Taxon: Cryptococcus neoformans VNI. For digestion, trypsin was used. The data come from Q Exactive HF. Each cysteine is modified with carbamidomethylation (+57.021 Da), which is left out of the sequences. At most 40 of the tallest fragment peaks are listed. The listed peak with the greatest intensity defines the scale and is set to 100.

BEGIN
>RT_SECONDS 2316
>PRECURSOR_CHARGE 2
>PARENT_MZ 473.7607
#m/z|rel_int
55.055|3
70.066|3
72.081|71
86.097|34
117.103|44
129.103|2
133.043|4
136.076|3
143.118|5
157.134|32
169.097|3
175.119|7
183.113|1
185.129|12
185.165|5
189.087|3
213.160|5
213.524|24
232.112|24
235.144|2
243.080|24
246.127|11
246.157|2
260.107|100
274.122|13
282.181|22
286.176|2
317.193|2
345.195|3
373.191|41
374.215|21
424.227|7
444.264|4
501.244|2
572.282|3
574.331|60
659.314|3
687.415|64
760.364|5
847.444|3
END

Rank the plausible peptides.
  VCLVTGAAR | confident

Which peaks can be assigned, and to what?
175.119 (y1), 246.157 (y2), 317.193 (y3), 374.215 (y4), 574.331 (y6), 687.415 (y7), 847.444 (y8), 424.227 (y8(2+)), 260.107 (b2), 373.191 (b3), 232.112 (a2), 345.195 (a3), 185.165 (internal LV-CO), 213.160 (internal LV), 246.127 (internal CL-CO), 274.122 (internal CL), 72.081 (imm V), 86.097 (imm L/I), 133.043 (imm C(cam))

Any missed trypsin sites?
Zero.

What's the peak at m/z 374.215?
Ion: y4. m/z: 374.215. Corresponds to the last 4 residues (GAAR), charge 1+.

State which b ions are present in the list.
b2 and b3.

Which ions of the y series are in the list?
y1, y2, y3, y4, y6, y7 and y8.